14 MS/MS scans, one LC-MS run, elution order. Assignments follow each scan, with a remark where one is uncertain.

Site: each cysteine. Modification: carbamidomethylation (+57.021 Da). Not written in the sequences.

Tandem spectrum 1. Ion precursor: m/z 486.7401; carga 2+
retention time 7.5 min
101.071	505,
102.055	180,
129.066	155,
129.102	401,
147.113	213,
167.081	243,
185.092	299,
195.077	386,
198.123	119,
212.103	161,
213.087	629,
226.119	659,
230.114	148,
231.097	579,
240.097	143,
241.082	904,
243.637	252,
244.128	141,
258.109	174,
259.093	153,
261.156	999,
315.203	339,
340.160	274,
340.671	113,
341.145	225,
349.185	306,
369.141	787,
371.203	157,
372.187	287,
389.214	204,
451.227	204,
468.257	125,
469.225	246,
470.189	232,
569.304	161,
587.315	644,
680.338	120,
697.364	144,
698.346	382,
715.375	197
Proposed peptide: none found

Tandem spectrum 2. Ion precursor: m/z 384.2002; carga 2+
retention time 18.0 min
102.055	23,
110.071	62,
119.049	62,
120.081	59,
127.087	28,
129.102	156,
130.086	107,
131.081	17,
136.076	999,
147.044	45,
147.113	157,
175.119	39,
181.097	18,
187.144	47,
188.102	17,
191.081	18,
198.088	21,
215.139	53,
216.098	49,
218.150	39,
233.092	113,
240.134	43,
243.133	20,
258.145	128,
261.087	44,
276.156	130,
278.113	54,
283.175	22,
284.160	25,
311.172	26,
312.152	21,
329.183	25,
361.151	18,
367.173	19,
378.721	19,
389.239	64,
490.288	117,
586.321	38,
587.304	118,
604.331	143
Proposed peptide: TGVAEYK, probability 30%
Peak identities: {"102.055": "Imm-E", "129.102": "y1-H2O", "130.086": "y1-NH3", "131.081": "a2", "136.076": "Imm-Y", "147.113": "y1", "240.134": "b3-H2O", "258.145": "b3", "311.172": "b4-H2O", "329.183": "b4"}

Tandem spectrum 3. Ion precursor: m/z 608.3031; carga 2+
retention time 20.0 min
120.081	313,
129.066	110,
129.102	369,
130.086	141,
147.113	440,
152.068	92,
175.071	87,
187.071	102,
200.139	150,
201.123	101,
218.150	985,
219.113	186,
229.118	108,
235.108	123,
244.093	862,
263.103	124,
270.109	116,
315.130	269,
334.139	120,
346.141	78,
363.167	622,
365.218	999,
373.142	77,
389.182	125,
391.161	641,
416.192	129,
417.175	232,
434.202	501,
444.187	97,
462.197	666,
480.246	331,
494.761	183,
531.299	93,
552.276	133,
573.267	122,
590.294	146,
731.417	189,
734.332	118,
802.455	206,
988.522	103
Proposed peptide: not identified

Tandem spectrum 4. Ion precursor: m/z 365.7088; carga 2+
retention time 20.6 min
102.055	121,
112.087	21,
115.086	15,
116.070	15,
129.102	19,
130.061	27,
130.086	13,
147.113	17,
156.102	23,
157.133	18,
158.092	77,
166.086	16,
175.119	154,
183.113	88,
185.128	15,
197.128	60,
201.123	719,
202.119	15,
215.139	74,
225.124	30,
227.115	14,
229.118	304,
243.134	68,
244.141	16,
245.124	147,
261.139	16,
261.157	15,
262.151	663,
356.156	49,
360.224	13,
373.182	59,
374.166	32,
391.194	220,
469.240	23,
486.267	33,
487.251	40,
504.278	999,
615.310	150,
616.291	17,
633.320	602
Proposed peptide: none found

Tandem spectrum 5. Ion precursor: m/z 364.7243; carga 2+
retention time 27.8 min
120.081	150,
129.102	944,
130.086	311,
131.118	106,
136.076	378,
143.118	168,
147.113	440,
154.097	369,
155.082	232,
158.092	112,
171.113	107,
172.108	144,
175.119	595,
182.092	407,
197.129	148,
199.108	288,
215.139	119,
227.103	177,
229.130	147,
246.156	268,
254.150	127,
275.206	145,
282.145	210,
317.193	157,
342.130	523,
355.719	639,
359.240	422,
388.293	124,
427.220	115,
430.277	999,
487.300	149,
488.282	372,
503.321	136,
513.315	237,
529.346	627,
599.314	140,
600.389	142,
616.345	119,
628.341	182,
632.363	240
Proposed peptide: QAVALAR, probability 98%
Peak identities: {"143.118": "internal AV-CO", "158.092": "y1-NH3", "171.113": "internal AV", "172.108": "a2", "175.119": "y1", "182.092": "b2-H2O", "229.130": "y2-NH3", "246.156": "y2", "282.145": "b3-NH3", "355.719": "parent-H2O++", "359.240": "y3", "430.277": "y4", "529.346": "y5"}

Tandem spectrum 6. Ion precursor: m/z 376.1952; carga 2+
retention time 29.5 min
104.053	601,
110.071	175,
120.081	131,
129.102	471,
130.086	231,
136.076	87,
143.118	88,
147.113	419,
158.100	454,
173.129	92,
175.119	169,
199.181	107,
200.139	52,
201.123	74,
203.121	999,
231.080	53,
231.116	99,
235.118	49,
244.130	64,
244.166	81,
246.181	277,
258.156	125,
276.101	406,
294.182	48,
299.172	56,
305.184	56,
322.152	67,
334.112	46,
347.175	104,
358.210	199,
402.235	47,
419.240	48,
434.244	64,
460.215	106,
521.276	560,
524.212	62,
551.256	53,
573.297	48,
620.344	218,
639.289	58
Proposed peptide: MVSGMVK, probability 90%
Peak identities: {"104.053": "Imm-M", "129.102": "y1-H2O", "130.086": "y1-NH3", "147.113": "y1", "203.121": "a2", "231.116": "b2", "244.130": "internal VSG", "246.181": "y2", "276.101": "internal SGM", "434.244": "y4", "521.276": "y5", "620.344": "y6"}

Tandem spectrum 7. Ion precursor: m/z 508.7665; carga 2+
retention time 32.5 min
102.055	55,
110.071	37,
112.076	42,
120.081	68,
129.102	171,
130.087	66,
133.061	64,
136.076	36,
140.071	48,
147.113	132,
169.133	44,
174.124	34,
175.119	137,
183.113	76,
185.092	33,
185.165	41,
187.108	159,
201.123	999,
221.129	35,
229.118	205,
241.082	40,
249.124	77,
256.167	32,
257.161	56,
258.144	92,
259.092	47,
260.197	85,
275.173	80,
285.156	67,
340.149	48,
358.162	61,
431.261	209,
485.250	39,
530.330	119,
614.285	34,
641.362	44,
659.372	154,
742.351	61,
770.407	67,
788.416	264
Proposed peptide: none found

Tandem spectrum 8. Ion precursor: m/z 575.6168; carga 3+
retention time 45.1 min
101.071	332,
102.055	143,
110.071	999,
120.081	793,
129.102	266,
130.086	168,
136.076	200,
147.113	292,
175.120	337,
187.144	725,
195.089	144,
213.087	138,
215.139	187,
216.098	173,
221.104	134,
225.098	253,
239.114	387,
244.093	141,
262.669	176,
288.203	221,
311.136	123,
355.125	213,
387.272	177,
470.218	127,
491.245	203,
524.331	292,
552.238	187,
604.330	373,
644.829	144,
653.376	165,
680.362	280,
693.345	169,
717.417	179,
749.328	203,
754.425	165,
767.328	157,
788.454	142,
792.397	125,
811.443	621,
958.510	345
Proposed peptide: not identified
A peptide near this m/z would explain some peaks: TLSHPQQM[Oxidation]ALLDQTK, 3+, precursor 576.30. Ions: y1 147.113, b2 215.139, y4 491.245, y5 604.330, y6 717.417, y7 788.454, b7 792.397

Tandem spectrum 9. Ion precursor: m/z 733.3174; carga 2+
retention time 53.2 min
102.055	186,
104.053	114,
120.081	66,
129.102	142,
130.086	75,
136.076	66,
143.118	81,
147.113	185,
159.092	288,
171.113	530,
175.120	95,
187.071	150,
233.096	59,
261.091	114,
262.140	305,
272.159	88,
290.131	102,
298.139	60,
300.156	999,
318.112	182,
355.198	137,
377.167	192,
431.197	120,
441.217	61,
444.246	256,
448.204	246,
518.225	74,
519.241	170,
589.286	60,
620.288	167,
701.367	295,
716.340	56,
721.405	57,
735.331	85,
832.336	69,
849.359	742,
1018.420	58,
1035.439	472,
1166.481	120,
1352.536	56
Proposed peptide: TGGEGSLDEEAEGSK, probability 60%
Peak identities: {"102.055": "Imm-E", "129.102": "y1-H2O", "130.086": "y1-NH3", "147.113": "y1", "620.288": "y6"}

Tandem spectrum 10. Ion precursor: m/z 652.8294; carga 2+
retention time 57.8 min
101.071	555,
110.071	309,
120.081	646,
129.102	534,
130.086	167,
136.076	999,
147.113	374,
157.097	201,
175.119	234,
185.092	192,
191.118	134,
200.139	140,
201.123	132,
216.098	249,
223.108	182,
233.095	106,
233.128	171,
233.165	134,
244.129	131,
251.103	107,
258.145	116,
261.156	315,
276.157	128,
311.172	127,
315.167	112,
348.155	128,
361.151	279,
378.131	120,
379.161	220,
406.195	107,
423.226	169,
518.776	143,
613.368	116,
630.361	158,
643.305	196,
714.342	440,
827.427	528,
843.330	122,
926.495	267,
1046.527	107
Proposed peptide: unidentified

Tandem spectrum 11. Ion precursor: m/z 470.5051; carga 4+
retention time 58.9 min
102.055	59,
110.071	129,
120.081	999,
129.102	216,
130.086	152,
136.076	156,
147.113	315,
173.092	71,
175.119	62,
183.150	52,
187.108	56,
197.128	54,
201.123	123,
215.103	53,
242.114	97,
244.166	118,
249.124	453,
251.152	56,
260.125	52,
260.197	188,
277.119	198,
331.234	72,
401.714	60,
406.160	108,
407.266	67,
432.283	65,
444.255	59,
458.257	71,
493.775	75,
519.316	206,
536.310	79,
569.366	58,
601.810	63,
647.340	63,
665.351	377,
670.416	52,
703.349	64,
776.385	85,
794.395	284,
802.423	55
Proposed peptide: unassigned
A peptide near this m/z would explain some peaks: FEEEFIK, 2+, precursor 471.24. Ions: y1 147.113, y2 260.197, b2 277.119, b3 406.160, y3 407.266, y4 536.310, y5 665.351, y6 794.395

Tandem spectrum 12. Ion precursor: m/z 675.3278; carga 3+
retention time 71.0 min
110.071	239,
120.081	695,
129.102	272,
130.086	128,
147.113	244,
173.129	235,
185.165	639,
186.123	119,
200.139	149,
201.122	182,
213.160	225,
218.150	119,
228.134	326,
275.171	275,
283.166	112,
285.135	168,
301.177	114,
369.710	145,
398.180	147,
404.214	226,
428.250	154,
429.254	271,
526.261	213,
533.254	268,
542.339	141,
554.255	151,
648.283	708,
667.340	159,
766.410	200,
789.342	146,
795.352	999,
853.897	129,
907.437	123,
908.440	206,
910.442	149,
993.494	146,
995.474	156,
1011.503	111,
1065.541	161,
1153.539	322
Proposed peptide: not identified

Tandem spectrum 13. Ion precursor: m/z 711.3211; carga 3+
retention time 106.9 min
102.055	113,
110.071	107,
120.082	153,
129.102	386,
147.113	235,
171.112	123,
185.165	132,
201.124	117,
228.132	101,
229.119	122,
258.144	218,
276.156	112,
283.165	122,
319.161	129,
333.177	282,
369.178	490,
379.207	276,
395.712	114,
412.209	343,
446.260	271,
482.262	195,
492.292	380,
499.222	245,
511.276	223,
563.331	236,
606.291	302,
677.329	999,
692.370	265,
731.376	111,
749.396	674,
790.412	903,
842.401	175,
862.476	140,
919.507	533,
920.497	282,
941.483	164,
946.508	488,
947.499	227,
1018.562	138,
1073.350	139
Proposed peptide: unknown

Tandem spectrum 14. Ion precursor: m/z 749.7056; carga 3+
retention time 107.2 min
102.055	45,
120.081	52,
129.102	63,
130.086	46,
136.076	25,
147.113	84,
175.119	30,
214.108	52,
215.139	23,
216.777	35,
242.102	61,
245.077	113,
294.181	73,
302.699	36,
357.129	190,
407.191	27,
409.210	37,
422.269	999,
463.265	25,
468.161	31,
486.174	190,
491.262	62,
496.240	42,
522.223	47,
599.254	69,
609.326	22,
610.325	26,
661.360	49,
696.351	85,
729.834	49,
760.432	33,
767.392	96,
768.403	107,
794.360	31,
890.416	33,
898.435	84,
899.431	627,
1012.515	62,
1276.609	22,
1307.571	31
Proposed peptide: no peptide assigned

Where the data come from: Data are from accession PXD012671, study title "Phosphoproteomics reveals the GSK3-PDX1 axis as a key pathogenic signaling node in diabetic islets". The study's record names Homo sapiens and Mus musculus. Conditions of this sample: material: pancreatic islets. The proteins underwent trypsin digestion. Instrument: Q Exactive, HCD.